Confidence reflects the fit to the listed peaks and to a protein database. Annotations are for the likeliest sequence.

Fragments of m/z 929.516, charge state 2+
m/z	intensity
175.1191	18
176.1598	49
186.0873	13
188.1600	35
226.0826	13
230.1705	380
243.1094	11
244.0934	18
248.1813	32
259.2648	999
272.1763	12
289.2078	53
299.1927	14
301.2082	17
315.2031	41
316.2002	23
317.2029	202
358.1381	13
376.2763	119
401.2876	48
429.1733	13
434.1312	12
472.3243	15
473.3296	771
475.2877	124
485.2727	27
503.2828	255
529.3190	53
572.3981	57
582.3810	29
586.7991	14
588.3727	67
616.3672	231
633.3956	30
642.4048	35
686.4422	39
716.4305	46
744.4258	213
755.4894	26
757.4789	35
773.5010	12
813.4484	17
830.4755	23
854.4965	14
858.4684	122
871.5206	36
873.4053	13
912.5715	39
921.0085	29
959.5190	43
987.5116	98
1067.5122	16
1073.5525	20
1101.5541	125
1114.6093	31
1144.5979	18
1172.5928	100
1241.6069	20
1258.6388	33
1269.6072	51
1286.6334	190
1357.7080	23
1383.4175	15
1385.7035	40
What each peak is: 376.28 is y1, 473.33 is y2, 572.40 is y3, 686.44 is y4, 757.48 is y5, 871.52 is y6, 1114.61 is y8, 317.20 is b1, 503.28 is b2, 616.37 is b3, 744.43 is b4, 858.47 is b5, 987.51 is b6, 1101.55 is b7, 1172.59 is b8, 1286.63 is b9, 1385.70 is b10, 854.50 is y6-NH3, 485.27 is b2-H2O, 1269.61 is b9-NH3, 289.21 is a1, 475.29 is a2, 588.37 is a3, 716.43 is a4, 830.48 is a5, 959.52 is a6, 1144.60 is a8, 1258.64 is a9, 1357.71 is a10, 921.01 is prec-NH3++, 186.09 is int. NA, 226.08 is int. NE-H2O, 243.11 is int. QN, 244.09 is int. NE, 358.14 is int. NEN, 429.17 is int. NENA, 230.17 is cleaved tag
Putative IDs: {"[TMT6plex]-SWLQNENANVPK[TMT6plex]": "almost certain, 99%"}
Modifications: a TMT 6/10/11-plex tag on the N-terminus and a TMT 6/10/11-plex tag on K12
Chemical formula: C77[13C]8H134N20[15N]2O24
Backbone bonds with an ion: 11 of 11
Protein match: Phosphoserine aminotransferase (serC, P80862)
Protein positions: 209-220
Organism: Bacillus subtilis
Observed mass: 1857.017 Da

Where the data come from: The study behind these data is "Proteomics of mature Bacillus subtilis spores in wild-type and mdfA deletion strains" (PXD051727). Material from Bacillus subtilis PY79 was analysed. Experimental condition: strain: PY79; material: mature spores; extract: high pH reversed-phase peptide fraction; fraction: 5. Digestion was done with trypsin. Note that the instrument was Orbitrap Fusion.